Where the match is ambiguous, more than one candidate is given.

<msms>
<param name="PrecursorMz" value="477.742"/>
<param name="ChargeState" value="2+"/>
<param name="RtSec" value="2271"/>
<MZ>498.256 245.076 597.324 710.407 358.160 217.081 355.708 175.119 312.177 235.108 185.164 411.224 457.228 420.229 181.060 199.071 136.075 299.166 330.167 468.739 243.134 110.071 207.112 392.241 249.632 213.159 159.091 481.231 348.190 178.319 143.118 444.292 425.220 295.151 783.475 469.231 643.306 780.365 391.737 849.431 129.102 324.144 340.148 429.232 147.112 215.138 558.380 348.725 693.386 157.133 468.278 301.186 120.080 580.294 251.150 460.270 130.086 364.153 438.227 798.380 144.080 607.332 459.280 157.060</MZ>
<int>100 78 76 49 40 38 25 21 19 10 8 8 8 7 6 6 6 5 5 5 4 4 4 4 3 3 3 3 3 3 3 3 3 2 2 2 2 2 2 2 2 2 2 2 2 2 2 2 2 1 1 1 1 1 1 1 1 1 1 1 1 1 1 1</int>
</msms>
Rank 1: DELVWHR, high
Modified residues: none | Monoisotopic mass: 953.4719 Da | Explained intensity: 86% | Precursor neutral mass: 953.469 Da | Order not fixed by the main ion series: none
Interpreted peaks:
* 175.119 = y1
* 312.177 = y2
* 498.256 = y3
* 597.324 = y4
* 299.166 = y4²⁺
* 710.407 = y5
* 355.708 = y5²⁺
* 420.229 = y6²⁺
* 245.076 = b2
* 358.160 = b3
* 457.228 = b4
* 643.306 = b5
* 780.365 = b6
* 295.151 = y2-NH3
* 481.231 = y3-NH3
* 580.294 = y4-NH3
* 693.386 = y5-NH3
* 411.224 = y6-H2O²⁺
* 340.148 = b3-H2O
* 217.081 = a2
* 330.167 = a3
* 429.232 = a4
* 468.739 = p-H2O²⁺
* 469.231 = p-NH3²⁺
* 185.164 = int(LV-CO)
* 213.159 = int(LV)
* 215.138 = int(EL-CO)
* 243.134 = int(EL)
* 324.144 = int(WH)
* 110.071 = H immonium
* 159.091 = W immonium

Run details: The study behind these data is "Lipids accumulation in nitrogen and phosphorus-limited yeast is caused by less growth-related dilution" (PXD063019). The study covers Yarrowia lipolytica and Rhodotorula toruloides. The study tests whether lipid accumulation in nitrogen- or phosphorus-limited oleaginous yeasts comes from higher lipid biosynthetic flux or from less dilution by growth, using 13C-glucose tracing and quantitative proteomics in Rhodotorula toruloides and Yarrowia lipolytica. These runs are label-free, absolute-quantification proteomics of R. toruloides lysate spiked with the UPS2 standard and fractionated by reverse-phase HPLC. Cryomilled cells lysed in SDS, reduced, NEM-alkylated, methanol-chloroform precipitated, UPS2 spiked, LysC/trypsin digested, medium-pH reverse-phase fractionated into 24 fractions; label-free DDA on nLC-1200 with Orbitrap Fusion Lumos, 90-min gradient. Sample details: strain: IFO0880; material: cells; method: label-free data-dependent acquisition, Orbitrap Fusion Lumos. Proteolysis was carried out with trypsin. Ion dissociation was performed by HCD.